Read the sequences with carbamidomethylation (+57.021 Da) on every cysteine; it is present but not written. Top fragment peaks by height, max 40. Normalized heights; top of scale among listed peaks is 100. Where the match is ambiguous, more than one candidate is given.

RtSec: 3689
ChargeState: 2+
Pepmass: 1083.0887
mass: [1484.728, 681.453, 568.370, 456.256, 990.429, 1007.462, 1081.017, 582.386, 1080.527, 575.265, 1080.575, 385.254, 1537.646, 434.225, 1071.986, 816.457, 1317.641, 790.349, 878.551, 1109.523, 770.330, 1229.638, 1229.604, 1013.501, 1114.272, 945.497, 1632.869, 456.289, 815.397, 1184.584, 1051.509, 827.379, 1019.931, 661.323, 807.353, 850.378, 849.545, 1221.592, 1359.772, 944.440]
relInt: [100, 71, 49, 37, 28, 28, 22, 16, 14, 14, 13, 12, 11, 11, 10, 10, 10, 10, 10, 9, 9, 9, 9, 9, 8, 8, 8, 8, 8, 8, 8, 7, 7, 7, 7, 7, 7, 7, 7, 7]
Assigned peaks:
  434.225 y4+
  1229.604 y11+
  1484.728 y14+
  568.370 b5+
  681.453 b6+
  849.545 b8+
Candidates, best first:
- LVIELLPASPVEDNQLASEK, probability 90%
PTMs: none
Matched intensity: 38%
Cleavages seen: 5 of 19
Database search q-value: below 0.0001
Observed mass: 2164.163 Da

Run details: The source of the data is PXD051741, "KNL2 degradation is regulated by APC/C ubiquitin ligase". Sample species: Arabidopsis thaliana. Sample conditions: extract: IgG bead affinity purification, in-gel tryptic digest. Digestion enzyme: trypsin. Acquired on maXis.